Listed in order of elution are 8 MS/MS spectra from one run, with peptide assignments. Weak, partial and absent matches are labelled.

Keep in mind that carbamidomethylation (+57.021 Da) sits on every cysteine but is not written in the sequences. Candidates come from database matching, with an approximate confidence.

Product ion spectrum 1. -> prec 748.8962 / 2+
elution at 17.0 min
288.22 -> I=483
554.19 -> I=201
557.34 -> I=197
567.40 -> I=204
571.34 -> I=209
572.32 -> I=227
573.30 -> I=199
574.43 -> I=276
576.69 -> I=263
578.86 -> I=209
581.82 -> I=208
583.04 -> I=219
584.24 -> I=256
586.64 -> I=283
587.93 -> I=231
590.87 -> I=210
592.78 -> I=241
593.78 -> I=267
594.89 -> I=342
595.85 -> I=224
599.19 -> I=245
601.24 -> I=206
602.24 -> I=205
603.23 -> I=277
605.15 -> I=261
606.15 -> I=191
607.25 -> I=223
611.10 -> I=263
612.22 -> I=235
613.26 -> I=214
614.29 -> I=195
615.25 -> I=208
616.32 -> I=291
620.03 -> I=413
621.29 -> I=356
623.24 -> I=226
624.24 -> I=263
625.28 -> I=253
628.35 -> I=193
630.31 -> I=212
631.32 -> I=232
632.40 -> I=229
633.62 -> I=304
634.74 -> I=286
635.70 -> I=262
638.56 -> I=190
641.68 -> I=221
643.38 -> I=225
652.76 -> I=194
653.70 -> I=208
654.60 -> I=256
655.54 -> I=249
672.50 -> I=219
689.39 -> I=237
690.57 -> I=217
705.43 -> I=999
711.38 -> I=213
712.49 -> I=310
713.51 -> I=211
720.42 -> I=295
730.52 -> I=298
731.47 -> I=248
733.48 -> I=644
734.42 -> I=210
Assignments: none
Interpretation: no reliable match

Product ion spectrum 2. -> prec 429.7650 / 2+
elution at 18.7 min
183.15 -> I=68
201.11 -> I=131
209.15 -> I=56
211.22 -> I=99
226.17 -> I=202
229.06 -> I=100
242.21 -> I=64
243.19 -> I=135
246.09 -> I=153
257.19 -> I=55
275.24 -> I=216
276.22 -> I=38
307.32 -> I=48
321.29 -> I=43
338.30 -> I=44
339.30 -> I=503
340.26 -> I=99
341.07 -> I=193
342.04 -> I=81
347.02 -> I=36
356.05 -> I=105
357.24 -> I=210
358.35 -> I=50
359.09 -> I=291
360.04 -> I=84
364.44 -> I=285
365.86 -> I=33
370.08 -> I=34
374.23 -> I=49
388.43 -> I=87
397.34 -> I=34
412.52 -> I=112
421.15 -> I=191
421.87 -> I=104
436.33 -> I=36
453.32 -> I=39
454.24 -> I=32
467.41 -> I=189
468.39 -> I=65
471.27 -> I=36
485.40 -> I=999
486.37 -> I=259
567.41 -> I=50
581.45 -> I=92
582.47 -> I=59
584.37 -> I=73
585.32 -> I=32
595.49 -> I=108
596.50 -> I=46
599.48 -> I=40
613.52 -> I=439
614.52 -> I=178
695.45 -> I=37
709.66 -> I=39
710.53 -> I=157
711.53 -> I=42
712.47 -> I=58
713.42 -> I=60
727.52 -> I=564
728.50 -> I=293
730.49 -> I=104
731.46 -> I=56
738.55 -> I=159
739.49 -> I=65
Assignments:
y2	275.24
y3	388.43
y4	485.40
y4^2	243.19
y5	613.52
y6	727.52
y6^2	364.44
b2	246.09
b3	374.23
b4	471.27
b5	584.37
b6	712.47
y2-H2O	257.19
y6-NH3	710.53
b2-NH3	229.06
b3-NH3	357.24
b4-H2O	453.32
b5-NH3	567.41
b6-NH3	695.45
b3-NH3+i	358.35
y4+i	486.37
b5+i	585.32
y5+i	614.52
y6-NH3+i	711.53
y6+i	728.50
Interpretation: MNKPLKK, 0.95

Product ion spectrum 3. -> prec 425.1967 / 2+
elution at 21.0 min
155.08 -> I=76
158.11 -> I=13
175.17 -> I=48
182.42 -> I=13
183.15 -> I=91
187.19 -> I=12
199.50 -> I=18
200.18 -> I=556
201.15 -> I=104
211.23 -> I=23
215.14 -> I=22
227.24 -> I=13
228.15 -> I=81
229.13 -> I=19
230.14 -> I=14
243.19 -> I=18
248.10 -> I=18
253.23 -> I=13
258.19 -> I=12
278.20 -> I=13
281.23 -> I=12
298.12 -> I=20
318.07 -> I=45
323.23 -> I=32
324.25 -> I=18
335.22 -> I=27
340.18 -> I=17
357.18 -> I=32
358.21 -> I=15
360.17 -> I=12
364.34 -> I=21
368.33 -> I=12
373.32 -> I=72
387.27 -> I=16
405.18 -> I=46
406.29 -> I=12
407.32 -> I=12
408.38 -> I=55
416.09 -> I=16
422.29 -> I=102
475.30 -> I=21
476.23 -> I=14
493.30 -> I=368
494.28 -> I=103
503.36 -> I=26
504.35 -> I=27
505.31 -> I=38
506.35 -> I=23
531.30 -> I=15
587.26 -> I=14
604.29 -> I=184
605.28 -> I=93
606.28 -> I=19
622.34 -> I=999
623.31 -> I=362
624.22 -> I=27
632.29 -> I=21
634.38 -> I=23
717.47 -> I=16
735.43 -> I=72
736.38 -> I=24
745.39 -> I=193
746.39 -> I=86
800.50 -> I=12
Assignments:
y1	175.17
y2	335.22
y3	422.29
y4	493.30
y5	622.34
y6	735.43
b2	228.15
b3	357.18
y3-NH3	405.18
y4-H2O	475.30
y5-H2O	604.29
b2-NH3	211.23
a2	200.18
y3-NH3+i	406.29
y4+i	494.28
y5+i	623.31
y6+i	736.38
Interpretation: NIEASCR, 0.95

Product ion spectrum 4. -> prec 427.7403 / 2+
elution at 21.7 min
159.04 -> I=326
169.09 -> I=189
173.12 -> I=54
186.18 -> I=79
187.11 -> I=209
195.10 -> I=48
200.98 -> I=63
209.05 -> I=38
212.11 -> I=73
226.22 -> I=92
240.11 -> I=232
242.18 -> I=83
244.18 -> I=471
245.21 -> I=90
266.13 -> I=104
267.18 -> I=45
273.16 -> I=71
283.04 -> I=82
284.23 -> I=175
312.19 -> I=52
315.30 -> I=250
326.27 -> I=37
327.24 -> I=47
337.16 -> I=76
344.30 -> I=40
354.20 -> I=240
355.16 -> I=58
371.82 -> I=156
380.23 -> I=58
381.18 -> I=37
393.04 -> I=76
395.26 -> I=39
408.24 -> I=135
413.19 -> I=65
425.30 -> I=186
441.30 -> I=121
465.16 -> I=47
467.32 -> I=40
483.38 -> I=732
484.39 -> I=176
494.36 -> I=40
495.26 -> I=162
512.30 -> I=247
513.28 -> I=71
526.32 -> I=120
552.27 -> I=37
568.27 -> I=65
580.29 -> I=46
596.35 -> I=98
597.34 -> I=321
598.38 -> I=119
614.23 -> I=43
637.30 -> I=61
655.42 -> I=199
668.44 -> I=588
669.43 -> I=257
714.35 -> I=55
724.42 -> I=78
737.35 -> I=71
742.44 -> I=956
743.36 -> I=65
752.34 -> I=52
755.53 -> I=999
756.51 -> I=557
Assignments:
y2	244.18
y3	315.30
y5	483.38
y5^2	242.18
y6	597.34
y7	668.44
y8	755.53
b2	187.11
y2-H2O	226.22
y6-NH3	580.29
y8-H2O	737.35
b2-H2O	169.09
b3-H2O	240.11
b4-H2O	354.20
a2	159.04
a5	441.30
a6	512.30
y5+i	484.39
y6+i	598.38
y7+i	669.43
y8+i	756.51
Interpretation: VSANPAAPK, 0.95

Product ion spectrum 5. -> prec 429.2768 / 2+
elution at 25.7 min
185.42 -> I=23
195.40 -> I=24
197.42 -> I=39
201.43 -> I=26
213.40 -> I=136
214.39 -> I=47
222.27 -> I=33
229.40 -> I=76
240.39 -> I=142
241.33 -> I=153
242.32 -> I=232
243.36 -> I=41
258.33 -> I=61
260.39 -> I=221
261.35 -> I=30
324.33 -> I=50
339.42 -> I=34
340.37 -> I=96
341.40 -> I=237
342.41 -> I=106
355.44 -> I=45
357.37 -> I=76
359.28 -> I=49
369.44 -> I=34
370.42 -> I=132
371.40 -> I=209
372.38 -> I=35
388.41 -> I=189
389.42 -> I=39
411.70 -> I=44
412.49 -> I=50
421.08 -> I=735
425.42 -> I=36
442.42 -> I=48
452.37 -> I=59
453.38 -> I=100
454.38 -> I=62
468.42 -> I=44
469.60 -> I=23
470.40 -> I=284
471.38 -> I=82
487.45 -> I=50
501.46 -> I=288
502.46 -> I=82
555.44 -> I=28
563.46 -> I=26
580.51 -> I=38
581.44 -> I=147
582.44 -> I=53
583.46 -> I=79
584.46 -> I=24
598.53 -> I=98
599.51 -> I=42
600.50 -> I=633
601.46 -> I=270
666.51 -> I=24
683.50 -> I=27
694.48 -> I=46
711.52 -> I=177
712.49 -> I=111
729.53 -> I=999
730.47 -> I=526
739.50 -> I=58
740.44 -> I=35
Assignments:
y2	260.39
y3	388.41
y4	501.46
y5	600.50
y6	729.53
b2	258.33
b3	357.37
b4	470.40
b5	598.53
b6	711.52
y2-H2O	242.32
y3-H2O	370.42
y3-NH3	371.40
y5-NH3	583.46
b2-NH3	241.33
b3-NH3	340.37
b4-H2O	452.37
b4-NH3	453.38
b5-H2O	580.51
b5-NH3	581.44
b6-NH3	694.48
a4	442.42
a6	683.50
y3-NH3+i	372.38
y3+i	389.42
b4+i	471.38
y4+i	502.46
b5-NH3+i	582.44
y5-NH3+i	584.46
b5+i	599.51
y5+i	601.46
y6+i	730.47
Interpretation: KEVIQLK, 0.95

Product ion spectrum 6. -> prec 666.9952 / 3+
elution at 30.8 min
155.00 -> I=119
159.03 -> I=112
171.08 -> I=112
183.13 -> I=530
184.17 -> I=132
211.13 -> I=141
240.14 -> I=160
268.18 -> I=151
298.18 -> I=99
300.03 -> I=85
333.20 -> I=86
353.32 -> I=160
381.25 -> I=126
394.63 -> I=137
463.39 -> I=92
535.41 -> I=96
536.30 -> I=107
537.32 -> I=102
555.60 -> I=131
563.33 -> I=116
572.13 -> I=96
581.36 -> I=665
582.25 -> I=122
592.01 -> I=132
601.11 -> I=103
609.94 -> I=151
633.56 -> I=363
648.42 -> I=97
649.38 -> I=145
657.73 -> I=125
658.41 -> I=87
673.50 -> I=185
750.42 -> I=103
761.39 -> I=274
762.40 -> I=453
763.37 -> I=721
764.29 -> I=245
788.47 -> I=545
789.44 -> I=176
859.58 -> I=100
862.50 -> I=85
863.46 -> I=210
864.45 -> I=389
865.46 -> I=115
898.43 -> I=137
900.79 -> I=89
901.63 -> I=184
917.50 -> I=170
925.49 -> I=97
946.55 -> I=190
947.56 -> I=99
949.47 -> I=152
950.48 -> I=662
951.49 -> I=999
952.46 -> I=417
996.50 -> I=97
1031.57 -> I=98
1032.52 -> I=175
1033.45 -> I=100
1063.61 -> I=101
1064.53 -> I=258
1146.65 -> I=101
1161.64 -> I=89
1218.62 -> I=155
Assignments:
y3	333.20
y7	788.47
y8	925.49
y8^2	463.39
y9	996.50
y10^2	555.60
y13^2	750.42
y16^3	601.11
y17^2	949.47
y17^3	633.56
b16^2	862.50
a2	171.08
y7+i	789.44
Interpretation: TPDGEFKDIAHPINMGTR, 0.80; else anything else, 0.20

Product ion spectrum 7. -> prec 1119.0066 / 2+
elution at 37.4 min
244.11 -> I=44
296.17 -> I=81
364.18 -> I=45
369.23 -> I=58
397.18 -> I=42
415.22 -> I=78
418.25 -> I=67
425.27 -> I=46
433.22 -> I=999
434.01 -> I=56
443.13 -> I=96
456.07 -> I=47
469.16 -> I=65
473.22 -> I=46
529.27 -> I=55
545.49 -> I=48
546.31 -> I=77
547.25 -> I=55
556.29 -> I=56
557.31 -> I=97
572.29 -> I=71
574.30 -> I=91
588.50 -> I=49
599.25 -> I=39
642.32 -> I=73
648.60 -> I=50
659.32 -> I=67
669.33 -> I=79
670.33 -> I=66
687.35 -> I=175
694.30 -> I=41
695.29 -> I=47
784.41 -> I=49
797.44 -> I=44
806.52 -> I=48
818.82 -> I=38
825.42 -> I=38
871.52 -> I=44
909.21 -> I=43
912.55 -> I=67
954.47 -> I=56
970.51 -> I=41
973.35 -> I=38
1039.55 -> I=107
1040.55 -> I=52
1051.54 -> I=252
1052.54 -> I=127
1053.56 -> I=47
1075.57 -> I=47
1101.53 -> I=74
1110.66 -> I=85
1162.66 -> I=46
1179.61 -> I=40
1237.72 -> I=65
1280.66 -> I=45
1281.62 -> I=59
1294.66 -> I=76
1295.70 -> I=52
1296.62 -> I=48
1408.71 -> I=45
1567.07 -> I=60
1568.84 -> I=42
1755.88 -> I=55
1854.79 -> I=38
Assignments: none
Interpretation: none found

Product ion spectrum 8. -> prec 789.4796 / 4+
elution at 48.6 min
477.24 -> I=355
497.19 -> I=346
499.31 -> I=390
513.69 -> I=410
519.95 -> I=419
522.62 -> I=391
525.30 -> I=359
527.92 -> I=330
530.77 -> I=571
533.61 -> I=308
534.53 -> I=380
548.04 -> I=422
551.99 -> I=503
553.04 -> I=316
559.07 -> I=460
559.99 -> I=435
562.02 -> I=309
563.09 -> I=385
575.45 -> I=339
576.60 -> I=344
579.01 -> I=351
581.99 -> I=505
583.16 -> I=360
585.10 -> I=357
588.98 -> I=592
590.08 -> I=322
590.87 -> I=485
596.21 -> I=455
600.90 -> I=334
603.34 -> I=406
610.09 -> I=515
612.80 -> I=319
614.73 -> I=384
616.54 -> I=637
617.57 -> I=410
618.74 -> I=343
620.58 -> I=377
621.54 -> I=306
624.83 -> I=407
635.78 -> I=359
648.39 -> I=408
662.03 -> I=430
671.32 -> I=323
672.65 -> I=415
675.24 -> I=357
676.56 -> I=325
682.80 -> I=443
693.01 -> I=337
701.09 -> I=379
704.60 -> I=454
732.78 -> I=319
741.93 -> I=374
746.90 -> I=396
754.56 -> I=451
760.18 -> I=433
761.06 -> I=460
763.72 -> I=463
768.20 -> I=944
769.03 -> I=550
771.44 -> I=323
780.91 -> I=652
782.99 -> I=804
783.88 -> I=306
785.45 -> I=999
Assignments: none
Interpretation: not identified

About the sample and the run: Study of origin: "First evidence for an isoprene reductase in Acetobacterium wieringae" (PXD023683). Pooled cell aggregates bead-beaten, 30 kDa filter washed, FASP with DTT/iodoacetamide and trypsin; nanoLC C18 30 min gradient, Orbitrap Fusion Lumos positive ESI data-dependent acquisition, label-free. Sample details: organism: enrichment culture (Acetobacterium wieringae and Comamonas sp.); material: cells; medium: H2/bicarbonate minimal medium; treatment: isoprene; time: 10 days. Digestion protease: trypsin. Instrument: Orbitrap Fusion Lumos, HCD. Expect fragment mass errors of up to 0.5 m/z.